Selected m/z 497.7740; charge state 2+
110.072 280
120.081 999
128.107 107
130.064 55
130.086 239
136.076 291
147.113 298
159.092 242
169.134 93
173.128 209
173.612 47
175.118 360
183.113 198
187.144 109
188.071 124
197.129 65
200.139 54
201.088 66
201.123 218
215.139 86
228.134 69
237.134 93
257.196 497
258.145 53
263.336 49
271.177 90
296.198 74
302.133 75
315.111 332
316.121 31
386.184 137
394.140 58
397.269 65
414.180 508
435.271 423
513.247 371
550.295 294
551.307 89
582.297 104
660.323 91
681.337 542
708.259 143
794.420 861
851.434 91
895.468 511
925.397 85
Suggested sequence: VTLMDFLR
Assignment confidence: 0.99
Modified residues: none; Elemental formula: C45H75N11O12S; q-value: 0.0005; Protein match: Uncharacterized protein LOC411958 isoform X1 (LOC411958, A0A7M7M5N6); Residues: 450-457; Organism: Apis mellifera; Measured neutral mass: 993.533 Da; Order taken from the database: F6-L7
Interpreted peaks: 120.08: imm. F, 173.13: a2, 175.12: y1, 183.11: b2-H2O, 187.14: TL-CO internal, 197.13: TL-H2O internal, 201.12: b2, 215.14: TL internal, 271.18: y2-NH3, 296.20: b3-H2O, 394.14: MDF internal, 435.27: y3, 550.30: y4, 681.34: y5, 794.42: y6, 895.47: y7

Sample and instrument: Species: Apis mellifera. Digested with trypsin. The spectra were recorded on Q Exactive.